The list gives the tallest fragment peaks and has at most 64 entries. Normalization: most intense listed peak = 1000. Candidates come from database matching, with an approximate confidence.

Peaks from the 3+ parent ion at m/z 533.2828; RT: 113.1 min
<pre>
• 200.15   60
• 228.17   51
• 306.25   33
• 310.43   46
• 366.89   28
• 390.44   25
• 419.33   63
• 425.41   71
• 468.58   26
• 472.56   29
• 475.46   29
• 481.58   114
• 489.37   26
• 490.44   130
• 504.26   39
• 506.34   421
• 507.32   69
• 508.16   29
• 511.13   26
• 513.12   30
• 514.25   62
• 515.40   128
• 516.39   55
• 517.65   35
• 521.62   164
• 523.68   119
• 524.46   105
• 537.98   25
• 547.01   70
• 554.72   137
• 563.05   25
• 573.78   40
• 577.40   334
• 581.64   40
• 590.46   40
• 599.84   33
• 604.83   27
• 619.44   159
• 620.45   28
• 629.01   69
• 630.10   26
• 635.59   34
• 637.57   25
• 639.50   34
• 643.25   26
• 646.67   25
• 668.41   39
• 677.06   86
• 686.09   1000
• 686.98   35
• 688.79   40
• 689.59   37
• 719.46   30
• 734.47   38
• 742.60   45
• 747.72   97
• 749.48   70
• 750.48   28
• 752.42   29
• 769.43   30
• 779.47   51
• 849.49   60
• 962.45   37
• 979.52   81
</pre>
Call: NLTHLGLN[+0.9840]DISLMR 95%
Mods: deamidation on N8
Chemical formula: C68H116N20O22S
Mass error: -1.8 ppm
Intensity explained: 53%
Bonds covered: 9 of 13
From protein: Protein lap4 (CGI_10025025, K1QIL3)
Protein positions: 130-143
Protein's organism: Magallana gigas
Marked peaks:
306.25 y_2
419.33 y_3
506.34 y_4
619.44 y_5
734.47 y_6
849.49 y_7
425.41 y_7++
635.59 y_11++
686.09 y_12++
742.60 y_13++
228.17 b_2
749.48 b_7
979.52 b_9
490.44 b_9++
590.46 b_11++
677.06 y_12-H2O++
200.15 a_2
481.58 b_9-H2O++ or y_8++
507.32 y_4 13C
620.45 y_5 13C
750.48 b_7 13C

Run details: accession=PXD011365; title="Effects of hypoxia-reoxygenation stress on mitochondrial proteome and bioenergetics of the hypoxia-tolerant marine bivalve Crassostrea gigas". The specimen is from Magallana gigas. The peptides result from digestion with trypsin. Note that fragmentation was by CID. Fragment masses are of low resolution, good to about 0.5 m/z.